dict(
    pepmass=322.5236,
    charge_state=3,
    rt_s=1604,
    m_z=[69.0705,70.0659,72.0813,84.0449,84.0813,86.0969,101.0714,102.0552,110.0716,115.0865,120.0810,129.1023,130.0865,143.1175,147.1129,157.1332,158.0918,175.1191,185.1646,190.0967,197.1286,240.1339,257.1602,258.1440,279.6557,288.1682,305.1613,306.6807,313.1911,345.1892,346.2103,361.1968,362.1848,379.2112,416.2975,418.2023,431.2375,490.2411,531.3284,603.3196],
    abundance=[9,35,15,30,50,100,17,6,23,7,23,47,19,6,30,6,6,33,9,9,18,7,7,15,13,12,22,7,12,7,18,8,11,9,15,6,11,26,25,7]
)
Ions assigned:
m/z 147.1129: y(1) +K
m/z 346.2103: y(3) +AQ
m/z 379.2112: b(3) +QIH
m/z 129.1023: y(1)-H2O
m/z 130.0865: y(1)-NH3
m/z 257.1602: y(2)-H2O
m/z 258.1440: y(2)-NH3
m/z 361.1968: b(3)-H2O
m/z 362.1848: b(3)-NH3
m/z 490.2411: b(4)-NH3
m/z 603.3196: b(5)-NH3
m/z 101.0714: a(1)
m/z 84.0449: imm Q-NH3
m/z 84.0813: imm K-NH3
m/z 86.0969: imm L/I
m/z 110.0716: imm H
Sequence: QIHQIAQK 0.90
Chemical formula: C42H72N14O12
Precursor error: +3.7 ppm
Share of listed intensity explained: 57%
Cleavages seen: 3 of 7
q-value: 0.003
From protein: NF-kappa-B-repressing factor (NKRF, O15226)
Species: Homo sapiens
Neutral mass: 964.549 Da
Order taken from the database: Q1-H3, Q4-I5, A6-Q7

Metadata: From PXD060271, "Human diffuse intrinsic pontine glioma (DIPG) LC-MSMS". The sample derives from Homo sapiens. Conditions of this sample: material: cells; extract: anti-Flag immunoprecipitation. Proteins were digested with trypsin. Precursors were fragmented using HCD; instrument: Q Exactive HF.